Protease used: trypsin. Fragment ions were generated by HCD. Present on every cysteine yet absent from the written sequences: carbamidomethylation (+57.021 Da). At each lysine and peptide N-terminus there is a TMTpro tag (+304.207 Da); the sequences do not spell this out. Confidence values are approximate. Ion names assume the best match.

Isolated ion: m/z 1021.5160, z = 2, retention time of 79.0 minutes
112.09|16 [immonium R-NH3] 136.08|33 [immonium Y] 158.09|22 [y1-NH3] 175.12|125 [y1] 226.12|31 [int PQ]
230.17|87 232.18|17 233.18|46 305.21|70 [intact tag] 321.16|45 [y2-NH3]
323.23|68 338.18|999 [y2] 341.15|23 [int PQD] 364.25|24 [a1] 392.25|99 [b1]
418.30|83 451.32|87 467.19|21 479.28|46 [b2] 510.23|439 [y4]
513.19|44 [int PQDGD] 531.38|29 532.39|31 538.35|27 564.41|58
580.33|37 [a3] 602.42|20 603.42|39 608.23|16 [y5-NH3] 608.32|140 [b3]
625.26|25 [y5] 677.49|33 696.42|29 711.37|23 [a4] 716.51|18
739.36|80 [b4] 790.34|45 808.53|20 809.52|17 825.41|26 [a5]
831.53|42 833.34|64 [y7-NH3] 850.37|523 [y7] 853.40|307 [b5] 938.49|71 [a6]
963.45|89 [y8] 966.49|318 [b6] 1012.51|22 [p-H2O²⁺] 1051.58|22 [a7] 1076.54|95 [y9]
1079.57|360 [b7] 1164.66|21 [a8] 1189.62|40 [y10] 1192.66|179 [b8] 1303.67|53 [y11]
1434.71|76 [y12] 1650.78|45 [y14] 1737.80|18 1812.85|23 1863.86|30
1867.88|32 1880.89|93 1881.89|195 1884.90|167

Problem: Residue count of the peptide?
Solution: It has 15 residues.

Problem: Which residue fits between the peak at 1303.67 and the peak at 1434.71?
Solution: With a residue mass of 131.04, methionine (M) matches the gap of 131.04.

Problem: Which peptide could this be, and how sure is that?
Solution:
1) SSEMNILIPQDGDYR - 99%